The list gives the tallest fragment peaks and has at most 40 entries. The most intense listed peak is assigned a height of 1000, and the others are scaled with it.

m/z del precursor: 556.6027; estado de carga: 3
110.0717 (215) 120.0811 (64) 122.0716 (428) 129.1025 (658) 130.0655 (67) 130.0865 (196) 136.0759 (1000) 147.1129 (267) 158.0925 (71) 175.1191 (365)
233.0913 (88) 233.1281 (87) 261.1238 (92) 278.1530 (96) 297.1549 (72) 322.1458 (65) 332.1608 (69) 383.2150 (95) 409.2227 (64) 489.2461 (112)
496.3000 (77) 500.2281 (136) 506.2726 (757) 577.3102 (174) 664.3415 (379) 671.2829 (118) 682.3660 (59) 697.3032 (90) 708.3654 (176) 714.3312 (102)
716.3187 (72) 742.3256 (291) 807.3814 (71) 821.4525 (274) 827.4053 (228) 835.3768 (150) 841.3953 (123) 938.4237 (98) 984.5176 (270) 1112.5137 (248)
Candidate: GYQHNAAVYSAPYAR (secure)
Chemical formula: C75H106N22O22
Calculated monoisotopic mass: 1666.7852 Da
Bond coverage: 7 of 14
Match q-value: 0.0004
Neutral mass: 1666.786 Da
Order not fixed by the main ion series: G1-A7, Y13-A14
Marked peaks:
110.0717 (215)[imm(H)] 120.0811 (64)[n/a] 122.0716 (428)[n/a] 129.1025 (658)[n/a] 130.0655 (67)[n/a] 130.0865 (196)[n/a] 136.0759 (1000)[imm(Y)] 147.1129 (267)[n/a] 158.0925 (71)[y1-NH3] 175.1191 (365)[y1]
233.0913 (88)[n/a] 233.1281 (87)[PY-CO internal] 261.1238 (92)[PY internal] 278.1530 (96)[n/a] 297.1549 (72)[n/a] 322.1458 (65)[n/a] 332.1608 (69)[APY internal] 383.2150 (95)[n/a] 409.2227 (64)[y3] 489.2461 (112)[y4-NH3]
496.3000 (77)[n/a] 500.2281 (136)[n/a] 506.2726 (757)[y4] 577.3102 (174)[y5] 664.3415 (379)[y6] 671.2829 (118)[n/a] 682.3660 (59)[n/a] 697.3032 (90)[n/a] 708.3654 (176)[n/a] 714.3312 (102)[a7]
716.3187 (72)[n/a] 742.3256 (291)[b7] 807.3814 (71)[n/a] 821.4525 (274)[n/a] 827.4053 (228)[y7] 835.3768 (150)[n/a] 841.3953 (123)[b8] 938.4237 (98)[n/a] 984.5176 (270)[n/a] 1112.5137 (248)[n/a]

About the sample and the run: The study covers Spodoptera frugiperda and Trichoplusia ni. Sample conditions: strain: Sf21; material: cells; extract: tryptic peptides, high pH reversed-phase prefractionated; method: MaxQuant Andromeda peak list, HCD FTMS. The proteins were cleaved with trypsin. Multiply charged fragments may be listed at their singly charged m/z, since the data were charge-deconvoluted.